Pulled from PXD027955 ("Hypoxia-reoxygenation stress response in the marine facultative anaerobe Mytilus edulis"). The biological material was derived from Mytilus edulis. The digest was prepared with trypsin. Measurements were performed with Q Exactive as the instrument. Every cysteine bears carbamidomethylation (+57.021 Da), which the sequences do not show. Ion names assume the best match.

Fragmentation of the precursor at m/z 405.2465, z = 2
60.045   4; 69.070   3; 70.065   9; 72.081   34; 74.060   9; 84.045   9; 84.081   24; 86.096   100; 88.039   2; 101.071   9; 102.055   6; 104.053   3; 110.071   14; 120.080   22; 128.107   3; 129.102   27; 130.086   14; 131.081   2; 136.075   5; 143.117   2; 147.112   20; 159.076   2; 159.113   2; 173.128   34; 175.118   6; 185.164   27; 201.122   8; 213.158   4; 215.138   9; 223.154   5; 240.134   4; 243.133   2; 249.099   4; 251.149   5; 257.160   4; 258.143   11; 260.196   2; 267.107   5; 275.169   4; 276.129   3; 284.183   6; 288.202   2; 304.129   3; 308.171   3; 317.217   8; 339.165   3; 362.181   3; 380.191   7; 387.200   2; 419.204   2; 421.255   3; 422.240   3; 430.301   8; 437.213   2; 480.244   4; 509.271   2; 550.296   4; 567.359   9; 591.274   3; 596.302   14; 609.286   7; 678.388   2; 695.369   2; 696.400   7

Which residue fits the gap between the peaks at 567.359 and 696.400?
The match is glutamate (E): gap 129.041, residue mass 129.043.

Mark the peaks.
y1 +K: 147.112
y2 +L: 260.196
y3 +G: 317.217
y4 +I: 430.301
y5 +H: 567.359
y5++: 284.183
y6 +E: 696.400
b2 +IE: 243.133
b3 +H: 380.191
b5 +IG: 550.296
y1-H2O: 129.102
y1-NH3: 130.086
y6-H2O: 678.388
b3-H2O: 362.181
a2: 215.138
HIG internal: 308.171
HIGL internal: 421.255
EHIG internal: 437.213
immonium E-H2O: 84.045
immonium K-NH3: 84.081
immonium L/I: 86.096
immonium E: 102.055
immonium H: 110.071

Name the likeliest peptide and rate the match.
{"IEHIGLK": "very high, 99%"}

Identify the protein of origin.
PRA1 family protein (MEDL_30735, A0A8S3S7D5), residues 153 to 159.

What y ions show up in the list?
y1, y2, y3, y4, y5 and y6.